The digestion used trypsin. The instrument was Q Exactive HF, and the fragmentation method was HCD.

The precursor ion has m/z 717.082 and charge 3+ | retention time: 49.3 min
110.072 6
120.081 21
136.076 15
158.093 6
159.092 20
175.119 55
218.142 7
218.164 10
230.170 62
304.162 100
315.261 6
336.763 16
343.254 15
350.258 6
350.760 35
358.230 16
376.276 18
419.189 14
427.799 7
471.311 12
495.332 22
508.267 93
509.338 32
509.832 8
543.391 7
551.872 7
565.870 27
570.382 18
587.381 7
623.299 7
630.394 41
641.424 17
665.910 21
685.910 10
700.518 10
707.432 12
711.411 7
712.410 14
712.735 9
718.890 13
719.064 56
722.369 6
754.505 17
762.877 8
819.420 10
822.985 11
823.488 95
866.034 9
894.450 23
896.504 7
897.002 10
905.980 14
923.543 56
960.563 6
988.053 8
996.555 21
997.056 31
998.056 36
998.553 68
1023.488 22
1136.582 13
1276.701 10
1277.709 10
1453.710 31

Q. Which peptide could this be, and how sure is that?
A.
* [TMT6plex]-QLVAIYEVLK[TMT6plex]DDER [99%]

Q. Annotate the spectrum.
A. {"imm. Y": 136.076, "y1-NH3": 158.093, "y1": 175.119, "whole tag": 230.170, "y2": 304.162, "b1": 358.230, "y3": 419.189, "b2": 471.311, "b3": 570.382, "b4": 641.424, "p-NH3³⁺": 711.411, "b5": 754.505, "b11²⁺": 866.034, "y13²⁺": 896.504, "y13²⁺ isotope": 897.002, "b12²⁺": 923.543, "b13²⁺": 988.053}

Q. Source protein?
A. DnaJ homolog subfamily C member 1 (Dnajc1, F1LVX1), residues 115 to 128.

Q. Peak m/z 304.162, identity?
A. The ion y2 gives the peak at m/z 304.162; it corresponds to the last 2 residues (ER), charge 1+.